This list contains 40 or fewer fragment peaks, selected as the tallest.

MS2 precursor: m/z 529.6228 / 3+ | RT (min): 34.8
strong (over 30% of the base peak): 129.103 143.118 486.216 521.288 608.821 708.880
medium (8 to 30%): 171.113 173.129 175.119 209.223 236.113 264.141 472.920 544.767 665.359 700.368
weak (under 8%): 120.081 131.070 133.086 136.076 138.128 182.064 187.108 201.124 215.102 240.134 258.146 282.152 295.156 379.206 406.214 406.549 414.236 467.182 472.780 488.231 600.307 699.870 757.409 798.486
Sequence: GISLKLQEEERER
Probability: 99%
Calculated mass: 1585.8424 Da; Backbone bonds with an ion: 7 of 12; Precursor neutral mass: 1585.847 Da; Residues the ladder does not order: G1-I2, Q7-E9, E10-E12
Ions assigned:
mz,ion
143.12,a2
171.11,b2
173.13,internal IS-CO
175.12,y1
201.12,internal IS
240.13,b3-H2O
258.15,b3
295.16,y4²⁺
472.92,y11³⁺
488.23,y7²⁺
544.77,y8²⁺
600.31,y9-NH3²⁺
608.82,y9²⁺
665.36,y10²⁺
699.87,y11-H2O²⁺
700.37,y11-NH3²⁺
708.88,y11²⁺

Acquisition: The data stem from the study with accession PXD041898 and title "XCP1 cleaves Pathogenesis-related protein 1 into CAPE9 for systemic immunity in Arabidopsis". Source organism: Arabidopsis thaliana. Proteolytic enzyme: trypsin. Data acquired on Q Exactive HF.